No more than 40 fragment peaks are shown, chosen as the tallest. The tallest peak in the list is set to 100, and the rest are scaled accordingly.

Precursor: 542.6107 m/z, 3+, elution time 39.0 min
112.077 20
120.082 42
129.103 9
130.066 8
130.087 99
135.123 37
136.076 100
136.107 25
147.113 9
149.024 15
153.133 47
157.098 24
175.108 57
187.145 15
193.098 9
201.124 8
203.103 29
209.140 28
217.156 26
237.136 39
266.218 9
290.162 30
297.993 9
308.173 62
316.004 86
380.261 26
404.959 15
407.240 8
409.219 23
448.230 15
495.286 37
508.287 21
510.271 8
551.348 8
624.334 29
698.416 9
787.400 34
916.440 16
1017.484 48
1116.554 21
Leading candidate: TTGLHVTEYEDNLK(+6)
Chance of being right: 99%
Competing matches: none in contention
Modifications: a heavy SILAC label on K14
Chemical formula: C64[13C]6H110N18O26
Calculated monoisotopic mass: 1624.8040 Da
Order not shown by the fragments: G3-H5
Assigned peaks:
y1-H2O	135.123
imm Y	136.076
y1-NH3	136.107
y1	153.133
a2	175.108
internal VT	201.124
b2	203.103
internal HV-CO	209.140
internal HV	237.136
y2	266.218
internal GLH	308.173
y3	380.261
internal GLHV	407.240
internal TGLH	409.219
y4	495.286
b5	510.271
y5	624.334
y6	787.400
y7	916.440
y8	1017.484
y9	1116.554

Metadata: The sample derives from Mus musculus. Peptides were generated by digestion with trypsin. Spectra were acquired by HCD fragmentation.